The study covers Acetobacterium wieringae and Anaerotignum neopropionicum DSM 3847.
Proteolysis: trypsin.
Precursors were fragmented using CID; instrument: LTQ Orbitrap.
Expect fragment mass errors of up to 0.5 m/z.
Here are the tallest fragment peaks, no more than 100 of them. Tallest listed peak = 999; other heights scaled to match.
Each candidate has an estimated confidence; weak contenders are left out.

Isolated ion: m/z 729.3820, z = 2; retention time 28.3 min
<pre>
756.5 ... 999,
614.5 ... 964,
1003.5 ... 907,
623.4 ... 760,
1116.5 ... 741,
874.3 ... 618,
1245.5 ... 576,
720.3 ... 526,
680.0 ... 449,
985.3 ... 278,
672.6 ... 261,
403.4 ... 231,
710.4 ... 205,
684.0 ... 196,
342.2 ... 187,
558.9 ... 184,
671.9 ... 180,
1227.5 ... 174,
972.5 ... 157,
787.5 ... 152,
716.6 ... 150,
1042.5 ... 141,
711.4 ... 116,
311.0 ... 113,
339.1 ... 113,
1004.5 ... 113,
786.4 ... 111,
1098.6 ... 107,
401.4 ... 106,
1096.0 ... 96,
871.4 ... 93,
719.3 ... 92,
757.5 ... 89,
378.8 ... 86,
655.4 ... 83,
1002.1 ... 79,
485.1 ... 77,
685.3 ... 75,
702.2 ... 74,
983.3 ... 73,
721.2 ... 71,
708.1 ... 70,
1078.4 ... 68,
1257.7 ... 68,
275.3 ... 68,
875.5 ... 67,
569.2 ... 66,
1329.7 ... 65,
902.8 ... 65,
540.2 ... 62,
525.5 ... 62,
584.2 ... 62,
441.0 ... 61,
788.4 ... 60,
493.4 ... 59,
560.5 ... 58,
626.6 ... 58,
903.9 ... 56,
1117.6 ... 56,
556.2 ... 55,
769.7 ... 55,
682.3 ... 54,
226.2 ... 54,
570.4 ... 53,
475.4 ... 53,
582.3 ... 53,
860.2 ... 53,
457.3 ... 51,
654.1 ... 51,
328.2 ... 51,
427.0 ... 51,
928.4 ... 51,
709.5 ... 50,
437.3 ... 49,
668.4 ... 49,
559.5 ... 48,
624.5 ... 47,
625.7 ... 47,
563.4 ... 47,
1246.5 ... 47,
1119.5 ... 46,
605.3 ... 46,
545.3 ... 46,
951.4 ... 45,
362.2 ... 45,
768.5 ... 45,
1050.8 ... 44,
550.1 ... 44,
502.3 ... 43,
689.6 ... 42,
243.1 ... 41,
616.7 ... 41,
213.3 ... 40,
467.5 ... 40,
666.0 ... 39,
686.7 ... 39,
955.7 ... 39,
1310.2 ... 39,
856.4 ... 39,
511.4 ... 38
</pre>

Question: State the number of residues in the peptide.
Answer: A total of 12 residues.

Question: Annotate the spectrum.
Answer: 275.3 y(2); 362.2 y(3); 525.5 y(4); 672.6 y(5); 787.5 y(6); 874.3 y(7); 1003.5 y(8); 1116.5 y(9); 558.9 y(9)^2; 1245.5 y(10); 623.4 y(10)^2; 680.0 y(11)^2; 213.3 b(2); 342.2 b(3); 584.2 b(5); 786.4 b(7); 655.4 y(5)-NH3; 856.4 y(7)-H2O; 985.3 y(8)-H2O; 1098.6 y(9)-H2O; 1227.5 y(10)-H2O; 614.5 y(10)-H2O^2; 437.3 b(4)-H2O; 768.5 b(7)-H2O; 1078.4 b(9)-H2O; 556.2 a(5); 720.3 parent-H2O^2; 788.4 y(6) 13C; 875.5 y(7) 13C; 1004.5 y(8) 13C; 1117.6 y(9) 13C; 1246.5 y(10) 13C

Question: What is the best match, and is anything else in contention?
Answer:
- VLEIESDFYSKK (confidence 0.99)

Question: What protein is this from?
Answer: Lon protease (lon1_2, A0A1F2PIH4, Acetobacterium wieringae), residues 670 to 681.

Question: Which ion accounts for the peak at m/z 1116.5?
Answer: That's y(9) at m/z 1116.5, in other words the last 9 residues (IESDFYSKK), charge 1+.